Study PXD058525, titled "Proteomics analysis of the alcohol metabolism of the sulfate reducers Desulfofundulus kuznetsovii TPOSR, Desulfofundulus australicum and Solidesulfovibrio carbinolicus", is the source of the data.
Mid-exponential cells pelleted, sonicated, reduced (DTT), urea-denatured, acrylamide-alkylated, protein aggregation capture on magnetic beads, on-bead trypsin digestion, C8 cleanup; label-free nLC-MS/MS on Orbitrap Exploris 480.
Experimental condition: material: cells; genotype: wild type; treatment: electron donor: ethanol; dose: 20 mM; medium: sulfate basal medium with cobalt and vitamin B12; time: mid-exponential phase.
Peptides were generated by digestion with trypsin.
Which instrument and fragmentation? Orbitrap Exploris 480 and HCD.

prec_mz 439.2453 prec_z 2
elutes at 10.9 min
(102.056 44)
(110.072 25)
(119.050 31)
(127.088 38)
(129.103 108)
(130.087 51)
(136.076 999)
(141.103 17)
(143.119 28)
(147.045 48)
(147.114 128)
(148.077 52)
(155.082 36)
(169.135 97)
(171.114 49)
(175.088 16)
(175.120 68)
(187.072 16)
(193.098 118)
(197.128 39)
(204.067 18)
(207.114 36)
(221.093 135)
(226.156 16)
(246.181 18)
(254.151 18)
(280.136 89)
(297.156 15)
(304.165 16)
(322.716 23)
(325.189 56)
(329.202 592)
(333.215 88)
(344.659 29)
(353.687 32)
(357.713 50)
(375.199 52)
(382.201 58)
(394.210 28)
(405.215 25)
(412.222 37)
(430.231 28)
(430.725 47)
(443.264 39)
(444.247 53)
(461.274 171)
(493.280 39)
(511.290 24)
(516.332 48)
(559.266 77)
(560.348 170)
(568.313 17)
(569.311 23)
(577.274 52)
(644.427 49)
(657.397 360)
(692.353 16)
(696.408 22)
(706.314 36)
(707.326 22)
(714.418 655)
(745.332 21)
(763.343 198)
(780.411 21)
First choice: YGPVQSVK (confident)
Modifications: none; Theoretical neutral mass: 876.4705 Da; Explained intensity: 73%; Cleavages seen: 7 of 7; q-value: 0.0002; From protein: RNA-binding protein (C3Y92_04425, A0A4P6HHP0); Precursor neutral mass: 876.476 Da; Order not shown by the fragments: none
Marked peaks:
- Y immonium, 136.076
- y7, 714.418
- y6++, 329.202
- y6, 657.397
- y4, 461.274
- y5, 560.348
- b2, 221.093
- y1, 147.114
- a2, 193.098
- y1-H2O, 129.103
- internal PV-CO, 169.135
- y3, 333.215
- internal PVQ, 325.189
- y4-NH3, 444.247
- y1-NH3, 130.087
- y7++, 357.713
- y4-H2O, 443.264
- internal PV, 197.128
- internal GP-CO, 127.088
- internal PVQS, 412.222
- internal GP, 155.082
- internal PVQSV, 511.290
- y7-H2O, 696.408
- y2, 246.181
- internal GPV, 254.151